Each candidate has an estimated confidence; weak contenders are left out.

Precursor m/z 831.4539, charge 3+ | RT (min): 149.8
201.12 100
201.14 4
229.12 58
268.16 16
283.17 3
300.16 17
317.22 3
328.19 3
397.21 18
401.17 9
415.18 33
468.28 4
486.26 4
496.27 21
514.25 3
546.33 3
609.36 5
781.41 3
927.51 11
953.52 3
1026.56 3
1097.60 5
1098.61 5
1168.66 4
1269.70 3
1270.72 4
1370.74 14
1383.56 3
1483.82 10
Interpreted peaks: y3 317.22; y6 546.33; y9 927.51; y10 1026.56; y11 1097.60; y12 1168.66; y13 1269.70; y14 1370.74; y15 1483.82; b2 229.12; b3 300.16; b4 415.18; b5 514.25; b8 781.41; a2 201.12; a5 486.26; int(VPA) 268.16; int(VEV) 328.19; int(PAVE) 397.21; int(PAVEV) 496.27; int(PAVEVI) 609.36
Interpretation: DIADVPAVEVITTAAVHLMSAAAVK (confidence 0.99)
Formula: C110H186N28O35S | Theoretical neutral mass: 2491.3356 Da | Precursor error: +1.7 ppm | Cleavages seen: 14 of 24 | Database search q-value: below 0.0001 | Measured neutral mass: 2491.340 Da | Stretches of unproven order: D1-I2, P6-V8, E9-V10, H17-M19, S20-A22, A23-K25

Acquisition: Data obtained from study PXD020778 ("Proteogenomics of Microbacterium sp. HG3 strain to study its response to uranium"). Sampled organism(s): Microbacterium sp. Conditions of this sample: strain: HG3. The peptides result from digestion with trypsin. Acquisition instrument: Q Exactive HF.